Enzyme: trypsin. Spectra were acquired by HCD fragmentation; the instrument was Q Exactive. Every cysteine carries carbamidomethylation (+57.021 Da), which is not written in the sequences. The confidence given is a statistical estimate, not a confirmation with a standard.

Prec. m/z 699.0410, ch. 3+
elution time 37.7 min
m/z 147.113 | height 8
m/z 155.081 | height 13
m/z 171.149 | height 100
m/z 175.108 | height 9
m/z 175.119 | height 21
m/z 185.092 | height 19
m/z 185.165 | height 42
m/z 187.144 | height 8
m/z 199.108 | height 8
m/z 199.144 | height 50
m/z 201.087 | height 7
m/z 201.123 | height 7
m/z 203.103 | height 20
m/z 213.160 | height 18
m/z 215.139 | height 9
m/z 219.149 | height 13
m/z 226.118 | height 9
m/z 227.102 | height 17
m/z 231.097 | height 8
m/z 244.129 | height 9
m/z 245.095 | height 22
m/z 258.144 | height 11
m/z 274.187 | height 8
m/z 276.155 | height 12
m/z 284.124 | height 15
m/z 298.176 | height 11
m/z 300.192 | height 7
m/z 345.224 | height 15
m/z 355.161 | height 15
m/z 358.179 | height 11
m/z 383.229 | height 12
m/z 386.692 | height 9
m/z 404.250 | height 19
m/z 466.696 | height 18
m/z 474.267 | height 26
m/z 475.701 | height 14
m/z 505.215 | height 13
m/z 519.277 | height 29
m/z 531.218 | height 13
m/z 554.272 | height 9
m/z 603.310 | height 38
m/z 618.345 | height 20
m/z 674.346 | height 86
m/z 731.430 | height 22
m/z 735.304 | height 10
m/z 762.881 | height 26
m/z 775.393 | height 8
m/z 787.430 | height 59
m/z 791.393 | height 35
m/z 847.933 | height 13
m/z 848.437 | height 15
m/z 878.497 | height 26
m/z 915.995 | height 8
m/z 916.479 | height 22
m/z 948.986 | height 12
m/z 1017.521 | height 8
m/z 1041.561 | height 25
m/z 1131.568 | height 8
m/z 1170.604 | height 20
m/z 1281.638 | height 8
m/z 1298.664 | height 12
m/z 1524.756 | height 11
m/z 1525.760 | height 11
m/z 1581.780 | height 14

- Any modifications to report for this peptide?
  Modifications to report: none.

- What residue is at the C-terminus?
  Lysine, i.e. K.

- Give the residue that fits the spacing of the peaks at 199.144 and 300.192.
  It works out to 101.048, which fits threonine (T) (residue mass 101.048).

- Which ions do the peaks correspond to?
  147.113: y1+ +K; 276.155: y2+ +E; 404.250: y3+ +K; 519.277: y4+ +D; 618.345: y5+ +V; 731.430: y6+ +L; 878.497: y7+ +F; 1041.561: y8+ +Y; 1170.604: y9+ +E; 1298.664: y10+ +Q; 1524.756: y12+ +PE; 762.881: y12++; 1581.780: y13+ +G; 791.393: y13++; 847.933: y14++ +L; 948.986: y16++ +TT; 199.144: b2+ +VV; 300.192: b3+ +T; 258.144: y2-H2O+; 1281.638: y10-NH3+; 383.229: b4-H2O+; 171.149: a2+; 155.081: internal GP; 175.108: internal TT-CO; 185.092: internal TT-H2O; 185.165: internal LV-CO; 187.144: internal TL-CO; 199.108: internal PE-CO; 201.123: internal VT; 203.103: internal TT; 213.160: internal LV; 215.139: internal TL; 227.102: internal PE; 244.129: internal DK; 284.124: internal GPE; 355.161: internal PEQ; 848.437: y14++ iso1; 1525.760: y12+ iso1

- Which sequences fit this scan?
  VVTTLGPEQEYFLVDKEK (0.99)